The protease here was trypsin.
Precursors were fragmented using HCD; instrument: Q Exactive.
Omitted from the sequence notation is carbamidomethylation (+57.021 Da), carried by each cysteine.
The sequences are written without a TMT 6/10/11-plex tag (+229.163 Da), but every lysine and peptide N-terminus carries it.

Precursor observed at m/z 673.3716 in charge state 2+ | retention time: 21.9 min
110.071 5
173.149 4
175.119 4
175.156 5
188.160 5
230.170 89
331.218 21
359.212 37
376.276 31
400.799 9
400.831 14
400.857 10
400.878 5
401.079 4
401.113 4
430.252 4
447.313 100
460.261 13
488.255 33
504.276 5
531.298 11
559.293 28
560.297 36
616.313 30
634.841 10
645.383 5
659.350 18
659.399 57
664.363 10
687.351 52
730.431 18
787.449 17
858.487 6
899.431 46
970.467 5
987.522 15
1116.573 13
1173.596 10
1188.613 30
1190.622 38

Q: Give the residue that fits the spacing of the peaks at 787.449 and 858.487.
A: Taking the difference yields 71.038, in agreement with alanine (A), residue mass 71.037.

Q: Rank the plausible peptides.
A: {"EEAGAPDAK": "confident, 99%"}

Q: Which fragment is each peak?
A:
| m/z | ion |
|---|---|
| 230.170 | cleaved tag |
| 331.218 | a1 |
| 359.212 | b1 |
| 376.276 | y1 |
| 447.313 | y2 |
| 460.261 | a2 |
| 488.255 | b2 |
| 531.298 | a3 |
| 559.293 | b3 |
| 616.313 | b4 |
| 664.363 | p-H2O(2+) |
| 687.351 | b5 |
| 730.431 | y5 |
| 787.449 | y6 |
| 858.487 | y7 |
| 899.431 | b7 |
| 970.467 | b8 |
| 987.522 | y8 |

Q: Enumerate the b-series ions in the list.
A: b1, b2, b3, b4, b5, b7 and b8.

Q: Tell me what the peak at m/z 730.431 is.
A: You are looking at y5 at m/z 730.431, which corresponds to the last 5 residues (APDAK), charge 1+.